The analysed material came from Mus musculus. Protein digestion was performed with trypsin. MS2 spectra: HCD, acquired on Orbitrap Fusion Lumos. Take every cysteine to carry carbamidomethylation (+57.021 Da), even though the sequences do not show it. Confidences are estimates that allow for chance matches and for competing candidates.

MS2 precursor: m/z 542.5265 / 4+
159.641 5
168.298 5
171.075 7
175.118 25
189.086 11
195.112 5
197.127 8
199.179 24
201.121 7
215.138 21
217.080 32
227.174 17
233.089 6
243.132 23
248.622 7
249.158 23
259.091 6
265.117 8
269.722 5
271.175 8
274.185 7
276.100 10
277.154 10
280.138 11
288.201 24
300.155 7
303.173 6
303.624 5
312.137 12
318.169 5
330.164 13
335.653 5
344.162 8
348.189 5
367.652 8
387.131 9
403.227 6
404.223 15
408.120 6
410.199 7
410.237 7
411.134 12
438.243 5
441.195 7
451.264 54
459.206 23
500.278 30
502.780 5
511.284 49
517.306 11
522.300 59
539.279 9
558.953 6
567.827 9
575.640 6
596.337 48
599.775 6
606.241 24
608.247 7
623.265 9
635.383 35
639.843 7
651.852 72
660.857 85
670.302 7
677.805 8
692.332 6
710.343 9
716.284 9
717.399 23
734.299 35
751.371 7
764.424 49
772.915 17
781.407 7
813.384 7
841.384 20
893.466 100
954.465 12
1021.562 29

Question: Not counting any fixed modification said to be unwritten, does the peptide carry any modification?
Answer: Yes, it is modified: oxidation on M5.

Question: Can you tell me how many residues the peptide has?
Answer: Residue count: 18.

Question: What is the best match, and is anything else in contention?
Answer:
1. TDLEM[+15.9949]QIEGLKEELAYLR, very strong

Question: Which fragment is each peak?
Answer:
mz,ion
175.118,y1+ +R
288.201,y2+ +L
451.264,y3+ +Y
522.300,y4+ +A
635.383,y5+ +L
764.424,y6+ +E
893.466,y7+ +E
1021.562,y8+ +K
511.284,y8++
567.827,y9++ +L
596.337,y10++ +G
660.857,y11++ +E
717.399,y12++ +I
217.080,b2+ +TD
330.164,b3+ +L
459.206,b4+ +E
606.241,b5+ +M[+15.9949]
734.299,b6+ +Q
271.175,y2-NH3+
651.852,y11-H2O++
772.915,y13-NH3++
441.195,b4-H2O+
670.302,b6-CH4SO+
716.284,b6-H2O+
189.086,a2+
215.138,int(LE-CO)
243.132,int(LE)
249.158,int(YL-CO)
259.091,int(EE)
276.100,int(M[+15.9949]Q)
277.154,int(YL)
300.155,int(IEG)
348.189,int(LAY)

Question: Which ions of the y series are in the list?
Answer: y1, y2, y3, y4, y5, y6, y7, y8, y9, y10, y11 and y12.